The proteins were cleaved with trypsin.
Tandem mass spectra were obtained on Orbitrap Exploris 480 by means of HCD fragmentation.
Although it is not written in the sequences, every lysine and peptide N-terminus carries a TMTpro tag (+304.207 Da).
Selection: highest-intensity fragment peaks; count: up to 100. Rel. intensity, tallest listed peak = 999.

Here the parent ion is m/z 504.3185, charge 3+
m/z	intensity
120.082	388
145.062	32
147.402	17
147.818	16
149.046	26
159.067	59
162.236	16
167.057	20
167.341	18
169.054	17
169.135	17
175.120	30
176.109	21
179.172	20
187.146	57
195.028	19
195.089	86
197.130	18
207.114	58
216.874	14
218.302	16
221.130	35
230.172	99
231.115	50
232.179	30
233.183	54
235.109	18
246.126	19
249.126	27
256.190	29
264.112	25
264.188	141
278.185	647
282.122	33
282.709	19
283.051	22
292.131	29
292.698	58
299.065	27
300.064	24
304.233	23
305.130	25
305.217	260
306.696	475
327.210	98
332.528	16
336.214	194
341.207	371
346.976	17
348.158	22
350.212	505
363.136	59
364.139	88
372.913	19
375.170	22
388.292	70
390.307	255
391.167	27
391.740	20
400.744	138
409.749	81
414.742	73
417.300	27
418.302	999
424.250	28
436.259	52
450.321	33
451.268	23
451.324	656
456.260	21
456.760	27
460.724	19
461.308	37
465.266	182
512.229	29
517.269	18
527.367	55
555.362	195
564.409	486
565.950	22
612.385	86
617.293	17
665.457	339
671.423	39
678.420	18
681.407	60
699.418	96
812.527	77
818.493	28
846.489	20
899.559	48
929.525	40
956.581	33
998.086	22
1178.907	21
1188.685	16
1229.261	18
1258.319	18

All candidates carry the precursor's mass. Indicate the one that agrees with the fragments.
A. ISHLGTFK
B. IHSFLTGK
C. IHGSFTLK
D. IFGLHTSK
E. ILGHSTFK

It's C: IHGSFTLK.

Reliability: firm, 99%
Explained peaks: Imm-F (120.082), int. GS (145.062), int. HG (195.089), int. SF-CO (207.114), int. FT-CO (221.130), int. FT-H2O (231.115), int. SF (235.109), int. FT (249.126), int. HGS-H2O (264.112), b(2)++ (278.185), int. HGS (282.122), y(2)++ (282.709), int. GSF (292.131), tag ion (305.217), b(3)++ (306.696), b(4)-H2O++ (341.207), b(4)++ (350.212), a(1) (390.307), b(5)-H2O++ (414.742), b(1) (418.302), y(1) (451.324), b(6)-H2O++ (465.266), a(2) (527.367), b(2) (555.362), y(2) (564.409), b(3) (612.385), y(3) (665.457), a(4) (671.423), b(4)-H2O (681.407), b(4) (699.418), y(4) (812.527), a(5) (818.493), b(5) (846.489), y(5) (899.559), b(6)-H2O (929.525), y(6) (956.581)